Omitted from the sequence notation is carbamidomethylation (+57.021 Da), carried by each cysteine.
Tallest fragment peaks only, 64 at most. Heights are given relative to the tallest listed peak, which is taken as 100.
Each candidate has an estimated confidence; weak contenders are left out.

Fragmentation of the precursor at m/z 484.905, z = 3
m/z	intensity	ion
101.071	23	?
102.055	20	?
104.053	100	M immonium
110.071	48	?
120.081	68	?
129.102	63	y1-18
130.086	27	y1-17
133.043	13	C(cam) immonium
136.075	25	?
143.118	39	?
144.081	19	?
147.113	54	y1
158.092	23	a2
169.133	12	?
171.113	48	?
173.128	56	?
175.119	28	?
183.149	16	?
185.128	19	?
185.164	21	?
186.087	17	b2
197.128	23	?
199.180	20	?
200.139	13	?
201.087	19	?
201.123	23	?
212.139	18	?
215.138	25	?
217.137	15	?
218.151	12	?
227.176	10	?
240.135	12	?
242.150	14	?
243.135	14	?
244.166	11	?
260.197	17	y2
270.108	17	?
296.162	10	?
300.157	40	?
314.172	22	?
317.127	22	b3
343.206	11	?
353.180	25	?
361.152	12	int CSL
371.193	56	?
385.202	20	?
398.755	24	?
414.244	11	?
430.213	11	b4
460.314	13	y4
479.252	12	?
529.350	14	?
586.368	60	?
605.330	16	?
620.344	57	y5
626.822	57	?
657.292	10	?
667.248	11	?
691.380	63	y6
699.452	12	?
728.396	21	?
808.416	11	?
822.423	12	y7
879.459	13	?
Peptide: NAMLSNMACSLIK
Estimated confidence: 99%
PTMs: only the fixed ones; Molecular formula: C59H105N17O19S3; Monoisotopic mass: 1451.6935 Da; Cleavages seen: 9 of 12; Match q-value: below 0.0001; Neutral mass: 1451.693 Da

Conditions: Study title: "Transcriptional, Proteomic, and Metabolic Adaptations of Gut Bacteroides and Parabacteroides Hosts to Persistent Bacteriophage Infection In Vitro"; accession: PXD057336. Proteins were digested with trypsin. Setup: Orbitrap Exploris 480, HCD.